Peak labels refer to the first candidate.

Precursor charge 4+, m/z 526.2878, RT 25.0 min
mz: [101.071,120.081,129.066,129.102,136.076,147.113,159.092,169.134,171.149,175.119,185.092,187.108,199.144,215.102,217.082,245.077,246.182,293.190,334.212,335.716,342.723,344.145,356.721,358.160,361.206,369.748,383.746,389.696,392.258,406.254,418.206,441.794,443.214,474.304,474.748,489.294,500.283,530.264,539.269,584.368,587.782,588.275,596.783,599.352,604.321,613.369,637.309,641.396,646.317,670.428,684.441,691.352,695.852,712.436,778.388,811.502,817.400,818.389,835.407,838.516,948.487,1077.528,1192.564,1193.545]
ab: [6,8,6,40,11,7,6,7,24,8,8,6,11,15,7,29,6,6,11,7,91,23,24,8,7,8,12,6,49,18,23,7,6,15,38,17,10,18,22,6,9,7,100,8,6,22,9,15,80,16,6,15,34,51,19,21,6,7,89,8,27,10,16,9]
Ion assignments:
175.12	y1
489.29	y3
604.32	y4
691.35	y5
778.39	y6
389.70	y6 2+
835.41	y7
418.21	y7 2+
948.49	y8
474.75	y8 2+
1077.53	y9
539.27	y9 2+
1192.56	y10
596.78	y10 2+
646.32	y11 2+
695.85	y12 2+
129.07	b2
500.28	b5
613.37	b6
712.44	b7
356.72	b7 2+
811.50	b8
406.25	b8 2+
817.40	y7-H2O
530.26	y9-H2O 2+
587.78	y10-H2O 2+
588.28	y10-NH3 2+
637.31	y11-H2O 2+
120.08	b3-H2O 2+
101.07	a2
684.44	a7
171.15	int VV-CO
187.11	int VD-CO
199.14	int VV
215.10	int VD
217.08	int DE-CO
245.08	int DE
344.15	int VDE
358.16	int DEL
443.21	int VVDE
159.09	imm. W
Sequence: AGKKDLVVVDELGSSDKWR
Reliability: 99%
Modifications: none
Explained intensity: 71%
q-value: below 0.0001
Protein match: ADP-L-glycero-D-manno-heptose-6-epimerase (hldD, B2UQ57)
Location: 22-40
Taxon: Akkermansia muciniphila

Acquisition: The sample was obtained from Akkermansia muciniphila ATCC BAA-835. The sample: strain: MucT (ATCC BAA-835); material: cells; medium: basal medium; treatment: vehicle control; time: 21 h. Peptides were generated by digestion with trypsin. Peptides were fragmented with HCD and the spectra were recorded on Orbitrap Exploris 480.